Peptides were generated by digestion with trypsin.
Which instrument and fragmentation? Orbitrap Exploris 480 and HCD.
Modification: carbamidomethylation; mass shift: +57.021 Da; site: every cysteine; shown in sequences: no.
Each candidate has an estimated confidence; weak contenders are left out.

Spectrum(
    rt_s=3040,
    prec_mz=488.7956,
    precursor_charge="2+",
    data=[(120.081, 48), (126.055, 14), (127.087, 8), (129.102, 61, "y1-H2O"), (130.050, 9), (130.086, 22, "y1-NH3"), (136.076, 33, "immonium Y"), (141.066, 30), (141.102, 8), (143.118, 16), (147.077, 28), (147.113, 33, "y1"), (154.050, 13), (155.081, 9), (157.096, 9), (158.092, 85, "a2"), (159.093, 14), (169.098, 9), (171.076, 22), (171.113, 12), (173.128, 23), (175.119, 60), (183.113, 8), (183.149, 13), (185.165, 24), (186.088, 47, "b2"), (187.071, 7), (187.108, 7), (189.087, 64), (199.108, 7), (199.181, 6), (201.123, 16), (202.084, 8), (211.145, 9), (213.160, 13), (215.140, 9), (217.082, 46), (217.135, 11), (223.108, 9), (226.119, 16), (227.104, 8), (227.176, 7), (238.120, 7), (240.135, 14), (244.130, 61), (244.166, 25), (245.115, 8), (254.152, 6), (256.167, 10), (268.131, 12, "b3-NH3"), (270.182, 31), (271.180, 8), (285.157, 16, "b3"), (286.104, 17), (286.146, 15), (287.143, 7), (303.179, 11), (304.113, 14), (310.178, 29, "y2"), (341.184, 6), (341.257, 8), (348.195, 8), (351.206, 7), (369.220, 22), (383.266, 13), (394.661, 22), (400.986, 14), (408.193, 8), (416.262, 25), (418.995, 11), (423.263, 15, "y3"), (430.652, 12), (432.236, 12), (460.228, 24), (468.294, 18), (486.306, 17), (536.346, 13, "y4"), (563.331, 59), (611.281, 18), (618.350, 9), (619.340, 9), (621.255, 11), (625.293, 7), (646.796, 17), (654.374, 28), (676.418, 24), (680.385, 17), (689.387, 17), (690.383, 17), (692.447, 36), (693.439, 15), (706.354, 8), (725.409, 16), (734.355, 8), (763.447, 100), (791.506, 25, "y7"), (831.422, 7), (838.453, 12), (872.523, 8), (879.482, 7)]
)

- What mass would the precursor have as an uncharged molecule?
  975.577 Da, found by subtracting 1.00728 from the m/z and multiplying the difference by 2.

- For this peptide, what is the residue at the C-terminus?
  That is lysine (K).

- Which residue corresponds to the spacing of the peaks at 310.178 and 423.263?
  With a residue mass of 113.084, leucine or isoleucine (L/I) matches the gap of 113.085.

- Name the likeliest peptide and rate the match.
  * NAVGVIIYK	0.99
Further peaks fit a co-eluting peptide: VGPAWVPPR (2+, m/z 489.78): b2 157.096, y1 175.119, b3 254.152, y4 468.294, y5 654.374, y6 725.409, y8 879.482